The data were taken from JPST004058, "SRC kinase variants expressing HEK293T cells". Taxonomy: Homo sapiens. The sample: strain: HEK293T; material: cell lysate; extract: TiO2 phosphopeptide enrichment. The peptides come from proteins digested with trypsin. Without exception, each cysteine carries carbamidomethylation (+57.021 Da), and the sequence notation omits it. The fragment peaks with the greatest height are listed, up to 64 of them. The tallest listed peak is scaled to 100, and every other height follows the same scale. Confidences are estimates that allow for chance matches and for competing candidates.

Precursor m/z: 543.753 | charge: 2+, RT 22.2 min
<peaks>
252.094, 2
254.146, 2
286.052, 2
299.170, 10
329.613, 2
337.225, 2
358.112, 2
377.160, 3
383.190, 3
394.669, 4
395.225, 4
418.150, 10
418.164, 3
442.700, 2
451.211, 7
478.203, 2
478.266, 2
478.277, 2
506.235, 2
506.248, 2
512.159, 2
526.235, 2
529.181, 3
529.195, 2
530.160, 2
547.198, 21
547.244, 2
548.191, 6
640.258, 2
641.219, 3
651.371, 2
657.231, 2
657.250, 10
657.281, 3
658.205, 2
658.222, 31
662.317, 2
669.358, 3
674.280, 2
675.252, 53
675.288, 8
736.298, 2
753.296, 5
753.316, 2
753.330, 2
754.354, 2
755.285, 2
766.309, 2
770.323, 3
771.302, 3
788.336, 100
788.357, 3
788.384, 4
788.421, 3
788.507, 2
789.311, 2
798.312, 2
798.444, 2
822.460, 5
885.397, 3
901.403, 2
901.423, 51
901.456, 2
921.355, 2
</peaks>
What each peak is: 418.150 -> y2, 547.198 -> y3, 675.252 -> y4, 788.336 -> y5, 394.669 -> y5^2, 901.423 -> y6, 451.211 -> y6^2, 299.170 -> b3, 669.358 -> b6, 529.181 -> y3-H2O, 530.160 -> y3-NH3, 657.231 -> y4-H2O, 658.222 -> y4-NH3, 329.613 -> y4-NH3^2, 770.323 -> y5-H2O, 771.302 -> y5-NH3, 442.700 -> y6-NH3^2, 506.235 -> y7-H2O^2, 395.225 -> b4-NH3
Ranked matches:
1. GQILQEY[+79.9663]R	confident, 99%
Modifications: phosphorylation on Y7
Bond coverage: 5 of 7
Taxon: Homo sapiens
Measured neutral mass: 1085.491 Da
Stretches of unproven order: G1-Q2, Y7-R8